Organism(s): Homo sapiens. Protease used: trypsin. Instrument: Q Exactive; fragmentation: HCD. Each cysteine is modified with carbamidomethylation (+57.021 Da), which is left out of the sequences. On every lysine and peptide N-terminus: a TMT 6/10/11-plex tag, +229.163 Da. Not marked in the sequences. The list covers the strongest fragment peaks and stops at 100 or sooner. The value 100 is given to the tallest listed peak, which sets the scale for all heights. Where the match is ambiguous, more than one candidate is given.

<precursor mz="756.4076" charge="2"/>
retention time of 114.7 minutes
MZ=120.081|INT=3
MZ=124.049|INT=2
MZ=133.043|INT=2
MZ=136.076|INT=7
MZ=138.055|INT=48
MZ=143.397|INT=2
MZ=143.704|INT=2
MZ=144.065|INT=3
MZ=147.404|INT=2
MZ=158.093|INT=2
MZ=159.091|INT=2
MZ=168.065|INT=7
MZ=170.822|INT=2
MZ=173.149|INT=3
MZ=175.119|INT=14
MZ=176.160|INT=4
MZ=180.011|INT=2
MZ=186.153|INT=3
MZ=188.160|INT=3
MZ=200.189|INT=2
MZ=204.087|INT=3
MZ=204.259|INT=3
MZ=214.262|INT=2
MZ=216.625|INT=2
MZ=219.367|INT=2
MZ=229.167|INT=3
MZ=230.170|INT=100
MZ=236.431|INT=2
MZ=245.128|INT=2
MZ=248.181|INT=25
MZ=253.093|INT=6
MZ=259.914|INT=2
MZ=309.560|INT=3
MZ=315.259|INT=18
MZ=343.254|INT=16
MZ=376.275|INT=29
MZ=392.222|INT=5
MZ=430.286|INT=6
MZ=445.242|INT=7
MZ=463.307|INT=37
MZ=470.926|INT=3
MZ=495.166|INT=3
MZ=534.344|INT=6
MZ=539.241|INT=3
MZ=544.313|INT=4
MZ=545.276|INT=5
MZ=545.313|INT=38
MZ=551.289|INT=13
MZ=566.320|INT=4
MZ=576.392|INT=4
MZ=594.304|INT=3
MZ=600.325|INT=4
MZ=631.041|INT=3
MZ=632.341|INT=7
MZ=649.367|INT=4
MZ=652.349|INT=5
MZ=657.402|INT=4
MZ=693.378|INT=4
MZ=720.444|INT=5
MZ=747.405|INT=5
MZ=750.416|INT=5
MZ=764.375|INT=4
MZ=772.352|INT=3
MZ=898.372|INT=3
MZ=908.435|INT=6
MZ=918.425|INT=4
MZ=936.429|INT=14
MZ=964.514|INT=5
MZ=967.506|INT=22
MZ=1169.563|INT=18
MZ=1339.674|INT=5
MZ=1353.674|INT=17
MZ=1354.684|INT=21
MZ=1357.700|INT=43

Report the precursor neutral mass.
Subtract 1.00728 from the m/z and multiply the result by 2: 1510.801 Da.

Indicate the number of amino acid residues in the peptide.
Length: 10 residues.

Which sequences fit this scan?
LSDSCGSISK [99%]

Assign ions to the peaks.
| m/z | ion |
|---|---|
| 133.043 | imm(C(cam)) |
| 230.170 | tag ion |
| 315.259 | a(1) |
| 343.254 | b(1) |
| 376.275 | y(1) |
| 430.286 | b(2) |
| 463.307 | y(2) |
| 545.313 | b(3) |
| 576.392 | y(3) |
| 632.341 | b(4) |
| 720.444 | y(5) |
| 747.405 | precursor-H2O^2 |
| 908.435 | a(7) |
| 918.425 | b(7)-H2O |
| 936.429 | b(7) |
| 967.506 | y(7) |
| 1169.563 | y(9) |

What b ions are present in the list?
b1, b2, b3, b4 and b7.

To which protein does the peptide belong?
G protein-regulated inducer of neurite outgrowth 3 (GPRIN3, Q6ZVF9), residues 511 to 520.

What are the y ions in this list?
y1, y2, y3, y5, y7 and y9.

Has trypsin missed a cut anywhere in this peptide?
None present.